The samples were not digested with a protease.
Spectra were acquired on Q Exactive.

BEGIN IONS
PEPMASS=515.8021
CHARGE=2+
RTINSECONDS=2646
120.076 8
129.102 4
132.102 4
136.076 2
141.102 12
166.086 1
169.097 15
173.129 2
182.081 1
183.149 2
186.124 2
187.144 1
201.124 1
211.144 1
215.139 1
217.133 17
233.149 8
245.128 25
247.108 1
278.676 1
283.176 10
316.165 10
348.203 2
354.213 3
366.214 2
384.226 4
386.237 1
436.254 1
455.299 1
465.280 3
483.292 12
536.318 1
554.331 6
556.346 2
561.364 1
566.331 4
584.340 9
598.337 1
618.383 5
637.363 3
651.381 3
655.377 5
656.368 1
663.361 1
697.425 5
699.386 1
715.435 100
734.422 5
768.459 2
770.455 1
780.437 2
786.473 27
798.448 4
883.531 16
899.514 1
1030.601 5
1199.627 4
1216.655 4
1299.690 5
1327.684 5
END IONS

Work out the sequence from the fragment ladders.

Precursor m/z 515.8021 at 2+ works out to 1029.590 Da neutral mass.

Beginning at water plus a proton (19.018), read the y ions from the C-terminus:
y1 132.102: +113.084 = L/I
y2 233.149: +101.047 = T
y ion 561.364: +328.215 = residues left unassigned
y ion 618.383: +57.019 = G
y ion 715.435: +97.052 = P
y ion 786.473: +71.038 = A
y ion 883.531: +97.058 = P
From the final y ion to the whole peptide (MH+): 147.07 = F

b series from the N-terminal end, starting value H+ (1.007):
b2 245.128: +244.121 = possibly F + P, or L/I + M
b3 316.165: +71.037 = A
b ion 598.337: +282.172 = residues left unassigned
b ion 699.386: +101.049 = T
b ion 798.448: +99.062 = V
Last b ion to whole peptide (MH+, less water): 214.14 = possibly L/I + T

From b 598.337, y 561.364 and the neutral mass: 128.10 = K

The peptide matched here is FPAPGKTVTL; its mass is calculated as 1029.586 Da. The ladders do not distinguish L from I.

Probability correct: 99%
Ion assignments:
y_1 132.102
y_2 233.149
y_5 561.364
y_6 618.383
y_7 715.435
y_8 786.473
y_9 883.531
b_2 245.128
b_3 316.165
b_6 598.337
b_7 699.386
b_8 798.448
y_2-H2O 215.139
y_7-H2O 697.425
y_8-H2O 768.459
b_8-H2O 780.437
a_2 217.133
a_8 770.455
internal PA-CO 141.102
internal PA 169.097
internal TV-CO 173.129
internal GK 186.124
internal TV 201.124
internal PGK 283.176
internal APGK 354.213
internal PGKT 384.226
internal GKTV 386.237
internal PGKTV 483.292
internal PGKTVT 584.340